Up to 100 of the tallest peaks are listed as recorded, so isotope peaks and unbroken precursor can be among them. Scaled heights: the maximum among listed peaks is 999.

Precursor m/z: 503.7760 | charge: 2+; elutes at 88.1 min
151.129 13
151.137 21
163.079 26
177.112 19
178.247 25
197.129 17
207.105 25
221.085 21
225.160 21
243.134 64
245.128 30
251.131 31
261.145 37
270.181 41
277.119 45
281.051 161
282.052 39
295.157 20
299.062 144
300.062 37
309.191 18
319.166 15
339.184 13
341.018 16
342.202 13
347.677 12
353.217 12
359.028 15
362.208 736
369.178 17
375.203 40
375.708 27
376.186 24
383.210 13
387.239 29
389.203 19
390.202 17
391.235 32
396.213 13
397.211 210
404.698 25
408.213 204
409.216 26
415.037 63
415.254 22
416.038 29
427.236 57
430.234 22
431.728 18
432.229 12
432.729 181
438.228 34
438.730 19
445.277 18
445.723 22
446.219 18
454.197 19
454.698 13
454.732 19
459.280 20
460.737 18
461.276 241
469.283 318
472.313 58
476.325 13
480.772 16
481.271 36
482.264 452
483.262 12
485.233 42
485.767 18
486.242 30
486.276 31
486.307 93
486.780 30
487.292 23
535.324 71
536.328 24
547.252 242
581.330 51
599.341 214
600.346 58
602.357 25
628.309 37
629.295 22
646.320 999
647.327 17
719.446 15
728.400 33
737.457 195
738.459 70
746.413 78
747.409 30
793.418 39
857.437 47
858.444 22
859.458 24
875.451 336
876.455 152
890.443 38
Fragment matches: 482.26 b5-H2O, 875.45 b8, 599.34 b6, 408.21 y3, 876.46 b8 M+1, 746.41 b7, 243.13 y2-H2O, 600.35 b6 M+1, 581.33 b6-H2O, 857.44 b8-H2O, 261.15 y2, 728.40 b7-H2O, 409.22 y3 M+1, 376.19 internal-VFE, 858.44 b8-H2O M+1, 390.20 y3-H2O, 342.20 b3
ID: LLDGTVFEI
Probability: 99%
Modifications: none | Theoretical neutral mass: 1005.5383 Da | Share of listed intensity explained: 25% | Backbone bonds with an ion: 4 of 8 | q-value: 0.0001 | Neutral mass: 1005.537 Da
Likely interfering peptide: GVQDFVPFV [z=2] - 362.21 y3, 461.28 y4, 547.25 b5, 646.32 b6, 890.44 b8

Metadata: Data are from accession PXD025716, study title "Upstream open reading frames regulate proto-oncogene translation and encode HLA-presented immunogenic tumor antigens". Taxonomy: Homo sapiens. Experimental condition: material: CD34-enriched hematopoietic progenitor cells from mobilized blood; clinical group: benign (no hematological malignancy); extract: HLA class I peptides (W6/32 immunoaffinity); method: nano-LC-MS/MS, Orbitrap Fusion Lumos, CID, positive. The experiment did not involve protease digestion of the sample. Fragmentation technique: CID.